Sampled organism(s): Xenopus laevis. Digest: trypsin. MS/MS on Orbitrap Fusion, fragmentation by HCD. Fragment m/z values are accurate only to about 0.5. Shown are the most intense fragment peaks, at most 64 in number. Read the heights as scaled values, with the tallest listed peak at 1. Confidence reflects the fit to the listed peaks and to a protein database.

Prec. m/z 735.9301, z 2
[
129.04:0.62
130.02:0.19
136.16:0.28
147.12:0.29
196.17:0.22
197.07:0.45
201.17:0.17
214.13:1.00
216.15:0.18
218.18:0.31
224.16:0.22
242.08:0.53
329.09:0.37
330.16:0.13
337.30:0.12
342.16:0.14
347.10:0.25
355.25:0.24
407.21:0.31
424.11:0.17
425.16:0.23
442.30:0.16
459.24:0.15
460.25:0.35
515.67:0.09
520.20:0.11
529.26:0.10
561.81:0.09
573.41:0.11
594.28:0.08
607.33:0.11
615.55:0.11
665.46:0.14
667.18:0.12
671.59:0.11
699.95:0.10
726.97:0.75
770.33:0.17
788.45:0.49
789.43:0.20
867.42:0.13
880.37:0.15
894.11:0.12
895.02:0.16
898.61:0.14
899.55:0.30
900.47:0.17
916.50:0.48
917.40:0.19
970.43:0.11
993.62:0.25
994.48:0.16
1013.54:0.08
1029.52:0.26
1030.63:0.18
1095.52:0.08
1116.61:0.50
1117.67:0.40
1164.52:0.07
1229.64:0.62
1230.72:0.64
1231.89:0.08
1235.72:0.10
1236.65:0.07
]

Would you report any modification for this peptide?
No, nothing to report.

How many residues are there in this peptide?
13 residues in total.

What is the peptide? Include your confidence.
QILSLQSQLIEAK - 99%

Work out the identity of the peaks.
a2 214.13 | parent-H2O++ 726.97 | y11 1229.64 | y1-H2O 129.04 | b2 242.08 | y10 1116.61 | y7 788.45 | y8 916.50 | y10 13C 1117.67 | y4 460.25 | y2 218.18 | y1 147.12 | y9 1029.52 | y3 347.10 | b9-H2O 993.62 | b3 355.25 | b4-NH3 425.16 | b2-H2O 224.16 | y7 13C 789.43 | y8 13C 917.40 | y9 13C 1030.63 | b7 770.33 | y2-NH3 201.17 | b4 442.30 | b9-H2O 13C 994.48 | b6-H2O 665.46 | b3-H2O 337.30 | y5 573.41 | y11++ 615.55 | b11-H2O 1235.72

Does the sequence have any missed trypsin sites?
None present.

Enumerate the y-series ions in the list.
y1, y2, y3, y4, y5, y7, y8, y9, y10 and y11.

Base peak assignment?
m/z 214.13 is labelled a2, which refers to the first 2 residues (QI), charge 1+, minus CO.